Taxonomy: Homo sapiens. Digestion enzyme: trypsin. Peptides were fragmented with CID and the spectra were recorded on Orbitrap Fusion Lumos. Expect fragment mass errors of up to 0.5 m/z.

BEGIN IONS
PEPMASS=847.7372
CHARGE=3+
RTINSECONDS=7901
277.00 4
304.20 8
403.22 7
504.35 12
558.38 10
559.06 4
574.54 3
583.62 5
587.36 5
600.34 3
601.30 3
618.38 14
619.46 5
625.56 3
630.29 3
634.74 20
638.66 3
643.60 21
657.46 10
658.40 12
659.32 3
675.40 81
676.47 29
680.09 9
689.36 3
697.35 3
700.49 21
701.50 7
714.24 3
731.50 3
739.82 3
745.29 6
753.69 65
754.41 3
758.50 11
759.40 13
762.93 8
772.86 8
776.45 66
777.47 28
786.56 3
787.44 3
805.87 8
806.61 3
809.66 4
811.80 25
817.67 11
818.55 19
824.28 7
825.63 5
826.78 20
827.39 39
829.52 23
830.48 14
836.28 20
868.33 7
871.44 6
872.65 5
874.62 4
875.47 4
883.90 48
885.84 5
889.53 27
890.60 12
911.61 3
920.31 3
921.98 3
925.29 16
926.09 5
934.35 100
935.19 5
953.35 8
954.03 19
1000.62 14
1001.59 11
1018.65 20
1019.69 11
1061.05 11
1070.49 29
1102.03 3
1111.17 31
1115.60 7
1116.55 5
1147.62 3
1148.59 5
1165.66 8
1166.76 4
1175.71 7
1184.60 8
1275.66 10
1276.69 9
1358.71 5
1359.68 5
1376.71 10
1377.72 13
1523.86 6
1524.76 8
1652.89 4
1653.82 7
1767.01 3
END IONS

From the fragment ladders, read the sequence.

The neutral mass of the precursor (m/z 847.7372, 3+) is 2540.190 Da.

In the y series, reading runs from the C-terminus and begins at water plus a proton (19.018):
y2 304.20: +285.18 = a gap, perhaps E + R, or V + W
y3 403.22: +99.02 = V
y4 504.35: +101.13 = T
y5 618.38: +114.03 = N
y6 675.40: +57.02 = G
y7 776.45: +101.05 = T
y8 889.53: +113.08 = L/I
y9 1018.65: +129.12 = E
y10 1165.66: +147.01 = F
Difference between MH+ and the last y ion: 1375.54 = an unresolved gap

b ions: N-terminus first, starting mass one proton (1.007):
b ion 587.36: +586.35 = tentatively K(+229.16), after taking off the terminal +229.16
b ion 700.49: +113.13 = L/I
b ion 829.52: +129.03 = E
b ion 1000.62: +171.10 = a gap, perhaps G + N
b ion 1115.60: +114.98 = D
b ion 1275.66: +160.06 = C(+57.02)
b ion 1376.71: +101.05 = T
b ion 1652.89: +276.18 = a gap, perhaps E + F, or E + M(+15.99), or L/I + Y

Result: [586.35]LE[171.10]DC[Carbamidomethyl]TFELTGNTV[285.18], incomplete where a mass is shown. L is written for L/I.

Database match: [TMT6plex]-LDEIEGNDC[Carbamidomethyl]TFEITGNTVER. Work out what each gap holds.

The gap of 586.35 is [TMT6plex]-LDE, calculated 586.317.
The gap of 171.10 is GN, calculated 171.064.
The gap of 285.18 is ER, calculated 285.144.
Its calculated mass is 2540.190 Da, and the precursor gives 2540.190.

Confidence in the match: 99%
Matched peaks: 304.20 [y2], 403.22 [y3], 504.35 [y4], 558.38 [b8++], 587.36 [b3], 600.34 [y5-H2O], 618.38 [y5], 619.46 [y5 iso1], 657.46 [y6-H2O], 658.40 [y6-NH3], 659.32 [y6-NH3 iso1], 675.40 [y6], 676.47 [y6 iso1], 680.09 [b10-H2O++], 700.49 [b4], 701.50 [b4 iso1], 753.69 [b11-H2O++], 758.50 [y7-H2O], 759.40 [y7-NH3], 776.45 [y7], 777.47 [y7 iso1], 826.78 [b12++], 829.52 [b5], 830.48 [b5 iso1], 871.44 [y8-H2O], 874.62 [b13-H2O++], 883.90 [b13++], 889.53 [y8], 890.60 [y8 iso1], 934.35 [b14++], 1000.62 [b7], 1018.65 [y9], 1061.05 [b17-H2O++], 1115.60 [b8], 1116.55 [b8 iso1], 1147.62 [y10-H2O], 1148.59 [y10-NH3], 1165.66 [y10], 1166.76 [y10 iso1], 1275.66 [b9], 1276.69 [b9 iso1], 1358.71 [b10-H2O], 1359.68 [b10-NH3], 1376.71 [b10], 1524.76 [y13-NH3], 1652.89 [b12]